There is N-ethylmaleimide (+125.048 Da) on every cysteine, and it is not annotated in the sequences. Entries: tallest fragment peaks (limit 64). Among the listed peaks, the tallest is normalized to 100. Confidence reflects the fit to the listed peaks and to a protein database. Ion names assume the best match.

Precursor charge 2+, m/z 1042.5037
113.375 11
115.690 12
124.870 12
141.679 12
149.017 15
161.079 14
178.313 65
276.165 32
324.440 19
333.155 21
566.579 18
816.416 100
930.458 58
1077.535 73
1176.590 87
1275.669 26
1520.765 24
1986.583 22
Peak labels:
mz,ion
816.416,y8
1176.590,y11
1077.535,y10
930.458,y9
276.165,y2
1275.669,y12
1520.765,y15
333.155,b3
Plausible peptides:
* NAFGSSGSTVVFNPGTAVDTR (90%)
Modifications: none
Calculated mass: 2082.9970 Da
Error: -2.0 ppm
Matched intensity: 68%
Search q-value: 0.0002
Order taken from the database: N1-F3, G4-S6, G7-T9, P14-D19, T20-R21

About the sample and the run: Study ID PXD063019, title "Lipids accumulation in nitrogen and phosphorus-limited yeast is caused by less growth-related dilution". The study covers Yarrowia lipolytica and Rhodotorula toruloides. Sample conditions: strain: IFO0880; material: cells; method: label-free data-dependent acquisition, Orbitrap Fusion Lumos. The proteins had been digested by trypsin. Fragmentation was done with HCD.